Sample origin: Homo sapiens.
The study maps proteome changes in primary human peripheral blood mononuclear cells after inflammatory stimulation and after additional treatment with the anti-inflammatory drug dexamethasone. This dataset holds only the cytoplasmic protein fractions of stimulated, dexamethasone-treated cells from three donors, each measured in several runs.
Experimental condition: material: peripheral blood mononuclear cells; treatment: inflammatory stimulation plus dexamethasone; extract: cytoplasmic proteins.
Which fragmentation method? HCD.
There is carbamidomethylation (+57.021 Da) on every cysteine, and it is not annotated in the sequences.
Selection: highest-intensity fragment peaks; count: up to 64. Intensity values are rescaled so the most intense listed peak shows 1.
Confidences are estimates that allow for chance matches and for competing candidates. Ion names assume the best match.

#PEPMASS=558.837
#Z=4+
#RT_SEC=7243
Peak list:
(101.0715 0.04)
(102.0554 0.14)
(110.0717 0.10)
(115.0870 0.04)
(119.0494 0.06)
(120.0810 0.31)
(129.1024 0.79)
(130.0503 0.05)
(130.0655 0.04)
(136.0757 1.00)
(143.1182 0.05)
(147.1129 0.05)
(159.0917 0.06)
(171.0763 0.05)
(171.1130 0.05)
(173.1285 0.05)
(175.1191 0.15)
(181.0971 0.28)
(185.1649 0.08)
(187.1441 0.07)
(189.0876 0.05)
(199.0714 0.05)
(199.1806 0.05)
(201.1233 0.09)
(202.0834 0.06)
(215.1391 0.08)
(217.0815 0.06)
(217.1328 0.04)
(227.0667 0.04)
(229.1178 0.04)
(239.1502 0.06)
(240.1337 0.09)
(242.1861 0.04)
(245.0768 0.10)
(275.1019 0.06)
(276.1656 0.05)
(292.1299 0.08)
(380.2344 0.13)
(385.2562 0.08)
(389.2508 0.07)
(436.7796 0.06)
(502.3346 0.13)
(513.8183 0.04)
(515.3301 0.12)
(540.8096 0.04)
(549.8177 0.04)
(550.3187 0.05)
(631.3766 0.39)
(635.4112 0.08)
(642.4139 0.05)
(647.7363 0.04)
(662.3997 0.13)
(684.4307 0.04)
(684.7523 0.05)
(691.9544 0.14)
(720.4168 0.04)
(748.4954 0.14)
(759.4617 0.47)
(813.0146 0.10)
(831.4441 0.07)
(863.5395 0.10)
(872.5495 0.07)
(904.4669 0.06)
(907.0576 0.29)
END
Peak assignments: 136.0757: imm Y | 759.4617: y6 | 120.0810: imm F | 907.0576: y15²⁺ | 691.9544: y11²⁺ | 748.4954: y12²⁺ | 102.0554: imm E | 380.2344: y6²⁺ | 662.3997: y5 | 515.3301: y4 | 863.5395: y14²⁺ | 813.0146: y13²⁺ | 292.1299: b2 | 635.4112: y10²⁺ | 275.1019: b2-NH3 | 171.0763: internal-ST-H2O | 189.0876: internal-ST | 647.7363: y16³⁺ | 242.1861: internal-KL | 101.0715: imm Q
Sequence: YQKSTELLIRKLPFQRLV (very strong, 99%)
Molecular formula: C104H174N28O26 | Theoretical neutral mass: 2231.3154 Da | Share of listed intensity explained: 47% | Stretches of unproven order: Y1-Q2, I9-L12, Q15-V18